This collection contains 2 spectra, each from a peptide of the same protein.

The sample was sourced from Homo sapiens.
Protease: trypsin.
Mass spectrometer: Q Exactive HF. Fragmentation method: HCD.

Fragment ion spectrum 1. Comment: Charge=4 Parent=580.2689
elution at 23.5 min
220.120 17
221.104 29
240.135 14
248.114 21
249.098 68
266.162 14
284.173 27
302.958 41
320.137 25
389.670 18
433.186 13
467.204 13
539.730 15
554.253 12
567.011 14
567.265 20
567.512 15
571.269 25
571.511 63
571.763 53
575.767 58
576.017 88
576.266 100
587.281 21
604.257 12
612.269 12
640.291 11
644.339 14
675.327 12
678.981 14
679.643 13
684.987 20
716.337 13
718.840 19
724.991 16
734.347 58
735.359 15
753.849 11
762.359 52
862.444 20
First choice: QHAFSSHSSGSQSQKFSSEHK
Match probability: 99%
Fragment ions: b(2)-H2O (248.114) | b(2)-NH3 (249.098) | y(2)-H2O (266.162) | y(2) (284.173) | b(3)-NH3 (320.137) | b(7)-NH3++ (389.670) | b(8)-NH3++ (433.186) | b(4)-NH3 (467.204) | y(15)+++ (554.253) | b(5) (571.269) | prec-H2O++++ (575.767) | prec-NH3++++ (576.017) | prec-NH3++++ M+1 (576.266) | y(5) (587.281) | b(12)-H2O++ (612.269) | b(6)-H2O (640.291) | y(12)++ (675.327) | y(19)+++ (684.987) | y(6)-H2O (716.337) | y(13)++ (718.840) | y(6) (734.347) | y(14)-NH3++ (753.849) | y(14)++ (762.359) | y(7) (862.444)

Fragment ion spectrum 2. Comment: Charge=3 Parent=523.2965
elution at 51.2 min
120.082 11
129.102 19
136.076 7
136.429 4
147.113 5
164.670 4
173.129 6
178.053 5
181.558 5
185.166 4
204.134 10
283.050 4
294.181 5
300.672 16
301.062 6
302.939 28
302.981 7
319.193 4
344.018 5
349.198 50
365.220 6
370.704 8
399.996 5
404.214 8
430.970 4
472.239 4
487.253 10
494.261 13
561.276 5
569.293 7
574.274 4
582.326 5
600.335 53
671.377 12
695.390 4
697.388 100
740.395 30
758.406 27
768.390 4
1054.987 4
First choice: KADTALASIPPVAEGK
Match probability: 99%
Fragment ions: y(1)-H2O (129.102) | y(1) (147.113) | y(2) (204.134) | internal PPV (294.181) | b(6)++ (300.672) | y(7)++ (349.198) | internal PPVA (365.220) | b(8)-H2O++ (370.704) | y(4) (404.214) | b(5) (487.253) | internal PPVAE (494.261) | b(6)-H2O (582.326) | b(6) (600.335) | b(7) (671.377) | y(7) (697.388) | b(8)-H2O (740.395) | b(8) (758.406)

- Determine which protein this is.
  OTU domain-containing protein 4 (OTUD4, Q01804).

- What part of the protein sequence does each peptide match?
  QHAFSSHSSGSQSQKFSSEHK (389-409), KADTALASIPPVAEGK (945-960).

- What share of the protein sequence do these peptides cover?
  Of the 1114 residues in the protein, the peptides cover 37, or 3%.